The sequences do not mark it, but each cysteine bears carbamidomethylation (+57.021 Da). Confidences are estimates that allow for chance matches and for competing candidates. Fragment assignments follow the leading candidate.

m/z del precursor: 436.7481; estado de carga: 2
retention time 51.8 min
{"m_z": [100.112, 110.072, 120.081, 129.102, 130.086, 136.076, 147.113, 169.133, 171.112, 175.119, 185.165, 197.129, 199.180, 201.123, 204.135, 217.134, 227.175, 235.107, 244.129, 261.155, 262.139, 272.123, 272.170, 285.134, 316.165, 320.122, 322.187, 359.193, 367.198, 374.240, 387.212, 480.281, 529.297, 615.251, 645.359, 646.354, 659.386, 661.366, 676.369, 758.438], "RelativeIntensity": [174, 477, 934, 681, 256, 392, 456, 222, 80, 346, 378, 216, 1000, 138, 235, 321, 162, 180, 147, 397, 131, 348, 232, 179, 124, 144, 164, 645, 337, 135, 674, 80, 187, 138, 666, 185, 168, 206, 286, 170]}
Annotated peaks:
m/z 147.11: y1
m/z 262.14: y2
m/z 359.19: y3
m/z 529.30: y5
m/z 676.37: y6
m/z 387.21: y7++
m/z 197.13: b2
m/z 129.10: y1-H2O
m/z 130.09: y1-NH3
m/z 244.13: y2-H2O
m/z 169.13: a2
m/z 316.17: internal PFA
m/z 120.08: immonium F
Suggested sequence: VPFAVPDK 99%
Mods: none | Chemical formula: C42H65N9O11 | Monoisotopic mass: 871.4804 Da | Matched intensity: 40% | Observed mass: 871.482 Da | Stretches of unproven order: A4-V5

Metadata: Taxonomy: Homo sapiens. The sample: material: tumor tissue; clinical group: papillary craniopharyngioma. Digestion of the proteins employed trypsin. Setup: Q Exactive Plus, HCD.